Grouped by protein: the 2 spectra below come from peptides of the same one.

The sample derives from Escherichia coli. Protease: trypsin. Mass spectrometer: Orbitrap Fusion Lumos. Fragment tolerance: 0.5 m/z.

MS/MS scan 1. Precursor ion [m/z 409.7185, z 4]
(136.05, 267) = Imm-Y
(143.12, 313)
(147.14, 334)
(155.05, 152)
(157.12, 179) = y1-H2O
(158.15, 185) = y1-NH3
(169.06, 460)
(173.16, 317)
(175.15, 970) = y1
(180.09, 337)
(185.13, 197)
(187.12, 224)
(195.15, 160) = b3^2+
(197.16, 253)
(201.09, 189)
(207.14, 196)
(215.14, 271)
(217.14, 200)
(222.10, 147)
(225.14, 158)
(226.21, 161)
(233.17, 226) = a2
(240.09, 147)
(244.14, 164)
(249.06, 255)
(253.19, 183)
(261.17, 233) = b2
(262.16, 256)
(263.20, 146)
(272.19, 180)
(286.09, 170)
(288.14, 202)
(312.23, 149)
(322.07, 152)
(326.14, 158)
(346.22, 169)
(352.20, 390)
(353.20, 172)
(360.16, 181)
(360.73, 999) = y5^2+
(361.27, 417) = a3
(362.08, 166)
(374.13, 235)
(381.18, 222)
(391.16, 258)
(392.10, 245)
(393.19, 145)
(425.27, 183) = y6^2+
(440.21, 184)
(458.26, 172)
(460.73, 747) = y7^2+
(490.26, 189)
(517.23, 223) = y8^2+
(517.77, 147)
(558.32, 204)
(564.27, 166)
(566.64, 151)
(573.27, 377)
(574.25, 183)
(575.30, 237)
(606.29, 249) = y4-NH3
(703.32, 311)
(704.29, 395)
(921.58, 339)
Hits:
- LM[Oxidation]KDVIAEPYRER (99%)

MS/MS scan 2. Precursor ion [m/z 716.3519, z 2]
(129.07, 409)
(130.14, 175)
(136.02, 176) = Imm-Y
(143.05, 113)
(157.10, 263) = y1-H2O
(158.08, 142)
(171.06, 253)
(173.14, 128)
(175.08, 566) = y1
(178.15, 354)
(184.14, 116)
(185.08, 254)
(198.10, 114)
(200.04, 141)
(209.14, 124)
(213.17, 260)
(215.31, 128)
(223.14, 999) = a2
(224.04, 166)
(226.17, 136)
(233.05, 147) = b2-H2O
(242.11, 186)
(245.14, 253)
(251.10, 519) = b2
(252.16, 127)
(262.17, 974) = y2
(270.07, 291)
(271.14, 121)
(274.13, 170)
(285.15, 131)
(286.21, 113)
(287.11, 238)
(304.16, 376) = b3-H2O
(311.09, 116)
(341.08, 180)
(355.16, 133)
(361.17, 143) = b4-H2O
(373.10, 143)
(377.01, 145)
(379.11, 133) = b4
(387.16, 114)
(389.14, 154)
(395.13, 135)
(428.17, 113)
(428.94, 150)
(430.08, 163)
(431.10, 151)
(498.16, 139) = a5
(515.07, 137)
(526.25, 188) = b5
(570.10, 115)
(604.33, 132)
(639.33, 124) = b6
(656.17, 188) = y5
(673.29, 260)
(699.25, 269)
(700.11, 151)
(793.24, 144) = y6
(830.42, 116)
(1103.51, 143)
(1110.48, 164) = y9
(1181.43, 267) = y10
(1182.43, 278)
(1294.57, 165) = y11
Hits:
- HLAGFIHAC[Carbamidomethyl]YSR (99%)

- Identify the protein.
  Homoserine kinase (thrB, Q8XA82).

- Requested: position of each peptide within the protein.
  HLAGFIHACYSR (206-217), LMKDVIAEPYRER (225-237).

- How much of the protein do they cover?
  25 of 310 amino acid residues (8%).